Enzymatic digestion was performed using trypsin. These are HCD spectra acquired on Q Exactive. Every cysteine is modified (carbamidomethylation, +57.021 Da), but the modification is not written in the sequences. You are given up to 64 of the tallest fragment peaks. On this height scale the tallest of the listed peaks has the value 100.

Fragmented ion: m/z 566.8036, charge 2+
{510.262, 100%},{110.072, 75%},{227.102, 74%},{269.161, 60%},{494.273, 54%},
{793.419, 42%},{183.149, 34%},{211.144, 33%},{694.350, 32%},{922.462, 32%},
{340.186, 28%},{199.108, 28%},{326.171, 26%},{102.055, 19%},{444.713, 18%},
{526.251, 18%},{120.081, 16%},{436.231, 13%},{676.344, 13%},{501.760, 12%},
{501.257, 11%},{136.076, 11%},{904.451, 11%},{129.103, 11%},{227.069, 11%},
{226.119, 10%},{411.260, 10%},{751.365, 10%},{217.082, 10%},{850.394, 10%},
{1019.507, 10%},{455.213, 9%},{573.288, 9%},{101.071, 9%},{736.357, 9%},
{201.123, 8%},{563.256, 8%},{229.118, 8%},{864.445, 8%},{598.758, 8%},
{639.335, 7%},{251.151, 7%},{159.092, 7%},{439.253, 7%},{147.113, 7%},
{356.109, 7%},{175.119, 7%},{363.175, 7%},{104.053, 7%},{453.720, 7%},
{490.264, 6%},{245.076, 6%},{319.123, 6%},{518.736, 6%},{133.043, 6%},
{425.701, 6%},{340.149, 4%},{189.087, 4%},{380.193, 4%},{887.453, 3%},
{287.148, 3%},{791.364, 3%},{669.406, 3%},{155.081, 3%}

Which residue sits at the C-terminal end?
Leucine or isoleucine, L/I.

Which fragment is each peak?
y2 +HL (269.161), y4 +PQ (494.273), y6 +EA (694.350), y7 +V (793.419), y8 +E (922.462), y9 +P (1019.507), y9^2+ (510.262), b2 +LP (211.144), b3 +E (340.186), b4 +V (439.253), b6 +EA (639.335), b8 +PQ (864.445), b9^2+ +H (501.257), y2-18 (251.151), y3-17 (380.193), y6-18 (676.344), y8-18 (904.451), a2 (183.149), a4 (411.260), int(PE-28) (199.108), int(EV-28) (201.123), int(PQ) (226.119), int(PE) (227.102), int(EV) (229.118), int(PEV) (326.171), int(PQH) (363.175), int(PEVE) (455.213), int(PEVEA) (526.251), immonium Q (101.071), immonium E (102.055), immonium H (110.072), b9^2+ isotope (501.760)

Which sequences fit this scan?
- LPEVEAPQHL, probability 99%

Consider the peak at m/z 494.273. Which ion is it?
It is y4 at m/z 494.273: the last 4 residues (PQHL), charge 1+.

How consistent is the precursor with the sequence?
Against the calculated m/z of 566.8035, the error is +0.2 ppm.

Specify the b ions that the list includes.
b2, b3, b4, b6, b8 and b9.